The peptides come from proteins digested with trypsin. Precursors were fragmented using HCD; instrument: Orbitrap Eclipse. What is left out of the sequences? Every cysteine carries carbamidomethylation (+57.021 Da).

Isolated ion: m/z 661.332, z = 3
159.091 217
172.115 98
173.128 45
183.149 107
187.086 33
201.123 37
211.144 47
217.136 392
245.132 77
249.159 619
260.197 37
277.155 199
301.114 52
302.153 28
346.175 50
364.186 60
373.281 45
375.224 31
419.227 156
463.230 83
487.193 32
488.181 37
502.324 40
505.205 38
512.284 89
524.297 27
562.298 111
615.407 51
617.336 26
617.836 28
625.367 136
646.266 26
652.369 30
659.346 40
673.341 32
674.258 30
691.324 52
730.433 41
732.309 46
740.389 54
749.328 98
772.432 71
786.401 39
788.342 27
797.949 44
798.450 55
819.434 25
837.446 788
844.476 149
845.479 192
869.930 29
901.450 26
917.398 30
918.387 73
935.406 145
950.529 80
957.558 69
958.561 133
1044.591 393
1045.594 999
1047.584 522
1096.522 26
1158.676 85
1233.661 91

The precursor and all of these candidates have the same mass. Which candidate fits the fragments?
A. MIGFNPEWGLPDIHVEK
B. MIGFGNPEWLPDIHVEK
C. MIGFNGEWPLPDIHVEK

Best fit: C

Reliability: 0.99
Matched peaks: 375.224 = y3, 512.284 = y4, 625.367 = y5, 740.389 = y6, 837.446 = y7, 419.227 = y7(2+), 950.529 = y8, 1047.584 = y9, 524.297 = y9(2+), 1233.661 = y10, 617.336 = y10(2+), 245.132 = b2, 302.153 = b3, 749.328 = b7, 935.406 = b8, 819.434 = y7-18, 673.341 = y11-17(2+), 732.309 = b7-17, 917.398 = b8-18, 918.387 = b8-17, 217.136 = a2, 183.149 = internal PL-28, 211.144 = internal PL, 301.114 = internal NGE, 463.230 = internal PDIH, 487.193 = internal NGEW, 562.298 = internal PDIHV, 159.091 = immonium W, 617.836 = y10(2+) M+1